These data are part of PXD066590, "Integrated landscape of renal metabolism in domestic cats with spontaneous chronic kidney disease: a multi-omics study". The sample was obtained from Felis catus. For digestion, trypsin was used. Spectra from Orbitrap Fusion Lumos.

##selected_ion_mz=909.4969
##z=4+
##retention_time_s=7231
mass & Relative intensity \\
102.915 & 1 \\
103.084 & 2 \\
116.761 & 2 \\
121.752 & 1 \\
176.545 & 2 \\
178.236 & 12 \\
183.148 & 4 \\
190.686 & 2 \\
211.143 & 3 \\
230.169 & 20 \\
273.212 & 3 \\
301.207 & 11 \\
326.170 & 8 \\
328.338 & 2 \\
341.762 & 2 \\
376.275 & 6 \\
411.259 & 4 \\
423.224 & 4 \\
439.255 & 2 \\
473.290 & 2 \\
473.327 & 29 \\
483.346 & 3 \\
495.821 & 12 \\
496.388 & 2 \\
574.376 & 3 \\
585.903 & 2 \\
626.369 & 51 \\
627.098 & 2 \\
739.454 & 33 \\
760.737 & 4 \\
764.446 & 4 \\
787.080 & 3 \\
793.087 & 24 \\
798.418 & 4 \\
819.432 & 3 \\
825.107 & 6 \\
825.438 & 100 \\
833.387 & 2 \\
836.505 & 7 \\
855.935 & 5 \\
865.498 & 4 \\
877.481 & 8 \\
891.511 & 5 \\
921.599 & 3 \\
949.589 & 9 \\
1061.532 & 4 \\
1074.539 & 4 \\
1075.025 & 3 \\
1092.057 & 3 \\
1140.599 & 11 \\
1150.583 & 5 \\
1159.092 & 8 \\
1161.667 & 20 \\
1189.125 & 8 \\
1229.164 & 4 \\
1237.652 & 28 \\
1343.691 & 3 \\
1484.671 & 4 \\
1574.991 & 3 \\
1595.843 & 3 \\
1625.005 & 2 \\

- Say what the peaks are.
  y1 +K(tmt): 376.275
y4^2+ +K(tmt)QE: 495.821
y9: 1595.843
y9^2+: 798.418
y10^2+ +D: 855.935
y13^2+ +PK(tmt)D: 1140.599
y13^3+: 760.737
y14^2+ +P: 1189.125
y14^3+: 793.087
y15^2+ +P: 1237.652
y15^3+: 825.438
y17^2+ +PD: 1343.691
b1 +(tmt)-A: 301.207
b4 +PLD: 626.369
b5 +I: 739.454
b6 +P: 836.505
b7 +I: 949.589
b9 +PD: 1161.667
a1: 273.212
a3: 483.346
a7: 921.599
internal PL-28: 183.148
internal PL: 211.143
internal PLD: 326.170
internal PIPD: 423.224
internal PLDI: 439.255
internal K(tmt)D: 473.290
internal PPPK(tmt)D: 764.446
cleaved tag: 230.169

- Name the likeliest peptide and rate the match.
  (tmt)-APLDIPIPDPPPK(tmt)DDEMETDK(tmt)QEK(tmt) [0.99]

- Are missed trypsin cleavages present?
  2 altogether: after K13 and K21.

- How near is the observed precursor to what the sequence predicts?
  The m/z should be 909.4979 in theory, so the error is -1.0 ppm.

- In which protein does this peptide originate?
  Proteasome activator complex subunit 2 (PSME2, A0ABI7ZZT3), residues 62 to 85.

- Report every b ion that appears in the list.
  b1, b4, b5, b6, b7 and b9.